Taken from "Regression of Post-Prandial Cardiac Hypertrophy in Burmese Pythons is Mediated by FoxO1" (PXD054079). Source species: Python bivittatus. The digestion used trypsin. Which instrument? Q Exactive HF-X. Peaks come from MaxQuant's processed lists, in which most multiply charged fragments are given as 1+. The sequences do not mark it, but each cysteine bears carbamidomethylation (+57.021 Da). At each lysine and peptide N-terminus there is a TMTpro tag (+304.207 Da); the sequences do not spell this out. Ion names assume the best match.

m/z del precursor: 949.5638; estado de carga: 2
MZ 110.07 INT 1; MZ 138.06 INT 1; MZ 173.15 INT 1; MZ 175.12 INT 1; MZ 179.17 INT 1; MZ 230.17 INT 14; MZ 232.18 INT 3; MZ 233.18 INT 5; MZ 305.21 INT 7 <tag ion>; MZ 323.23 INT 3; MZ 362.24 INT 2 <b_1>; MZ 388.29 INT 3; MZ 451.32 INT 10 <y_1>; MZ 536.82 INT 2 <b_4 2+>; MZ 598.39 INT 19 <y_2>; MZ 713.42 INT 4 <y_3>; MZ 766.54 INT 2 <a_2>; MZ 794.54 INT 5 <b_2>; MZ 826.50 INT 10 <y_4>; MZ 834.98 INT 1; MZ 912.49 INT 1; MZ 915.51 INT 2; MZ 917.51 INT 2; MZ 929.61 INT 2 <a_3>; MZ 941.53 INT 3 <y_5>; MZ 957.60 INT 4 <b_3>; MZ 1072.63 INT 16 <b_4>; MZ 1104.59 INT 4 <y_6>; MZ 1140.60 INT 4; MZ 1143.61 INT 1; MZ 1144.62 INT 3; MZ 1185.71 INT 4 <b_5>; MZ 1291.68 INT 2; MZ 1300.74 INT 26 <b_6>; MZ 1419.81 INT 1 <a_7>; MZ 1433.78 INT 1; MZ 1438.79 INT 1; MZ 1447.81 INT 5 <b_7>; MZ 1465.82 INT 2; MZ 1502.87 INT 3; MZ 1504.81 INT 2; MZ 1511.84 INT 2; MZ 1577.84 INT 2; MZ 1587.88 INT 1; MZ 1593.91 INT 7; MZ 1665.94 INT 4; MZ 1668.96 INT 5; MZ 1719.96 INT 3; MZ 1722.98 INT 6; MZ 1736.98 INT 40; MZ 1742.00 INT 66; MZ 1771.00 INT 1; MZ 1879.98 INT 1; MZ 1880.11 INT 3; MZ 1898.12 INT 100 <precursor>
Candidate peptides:
1) GKYDLDFK (99%)
Calculated mass: 1897.1131 Da
Error: -0.0 ppm
Order taken from the database: none